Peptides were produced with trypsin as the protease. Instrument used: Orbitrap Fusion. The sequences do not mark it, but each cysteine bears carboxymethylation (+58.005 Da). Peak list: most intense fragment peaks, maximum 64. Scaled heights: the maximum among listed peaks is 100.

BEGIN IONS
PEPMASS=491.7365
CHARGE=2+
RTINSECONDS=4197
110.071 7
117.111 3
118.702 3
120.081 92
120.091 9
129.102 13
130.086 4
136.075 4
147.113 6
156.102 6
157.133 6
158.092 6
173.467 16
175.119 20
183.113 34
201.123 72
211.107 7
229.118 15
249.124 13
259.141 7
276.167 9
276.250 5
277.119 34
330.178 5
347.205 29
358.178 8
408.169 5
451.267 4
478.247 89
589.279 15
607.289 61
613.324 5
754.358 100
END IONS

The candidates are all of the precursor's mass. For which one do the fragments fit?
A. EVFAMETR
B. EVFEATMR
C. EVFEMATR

Best fit: C
Match counts for b and y ions: 5 for A, 5 for B and 7 for C.

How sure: 99%
Peak labels:
754.36,y6
120.08,imm F
478.25,y4
201.12,a2
607.29,y5
277.12,internal FE
347.21,y3
175.12,y1
589.28,y5-H2O
229.12,b2
249.12,internal FE-CO
276.17,y2
358.18,b3-H2O
211.11,b2-H2O
259.14,y2-NH3
158.09,y1-NH3
330.18,y3-NH3